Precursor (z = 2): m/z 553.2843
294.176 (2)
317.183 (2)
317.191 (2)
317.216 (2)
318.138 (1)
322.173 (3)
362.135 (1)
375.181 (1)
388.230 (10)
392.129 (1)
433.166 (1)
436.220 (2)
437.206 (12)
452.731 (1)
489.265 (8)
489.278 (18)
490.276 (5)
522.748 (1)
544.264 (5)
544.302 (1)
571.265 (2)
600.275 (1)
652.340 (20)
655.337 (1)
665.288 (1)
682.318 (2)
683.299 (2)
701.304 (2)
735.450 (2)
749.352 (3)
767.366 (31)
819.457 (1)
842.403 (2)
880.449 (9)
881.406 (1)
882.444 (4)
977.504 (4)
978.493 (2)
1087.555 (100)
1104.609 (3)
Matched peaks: {"317.191": "y3", "322.173": "b3-NH3", "375.181": "y7-H2O²⁺", "388.230": "y4", "436.220": "b4-H2O", "437.206": "b4-NH3", "489.278": "y5", "652.340": "y6", "749.352": "y7-H2O", "767.366": "y7", "842.403": "b8-H2O", "880.449": "y8", "977.504": "y9"}
Assignment: QPIDYTAAAR
Certainty: 0.99
Mods: none
Monoisotopic mass: 1104.5564 Da
Share of listed intensity explained: 43%
Cleavages seen: 7 of 9
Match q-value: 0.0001
Source protein: Aminopeptidase (CCNA_02933, A0A0H3CBT6)
Protein positions: 521-530
Observed mass: 1104.554 Da

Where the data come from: Origin (species): Caulobacter vibrioides NA1000. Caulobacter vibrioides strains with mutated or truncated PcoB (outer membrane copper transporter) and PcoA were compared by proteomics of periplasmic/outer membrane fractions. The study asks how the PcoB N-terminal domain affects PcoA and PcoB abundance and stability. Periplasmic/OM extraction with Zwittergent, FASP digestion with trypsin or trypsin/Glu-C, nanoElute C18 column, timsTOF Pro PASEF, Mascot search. Recorded for this sample: strain: NA1000; medium: PYE. The proteins were cleaved with trypsin. MS/MS acquired on timsTOF Pro.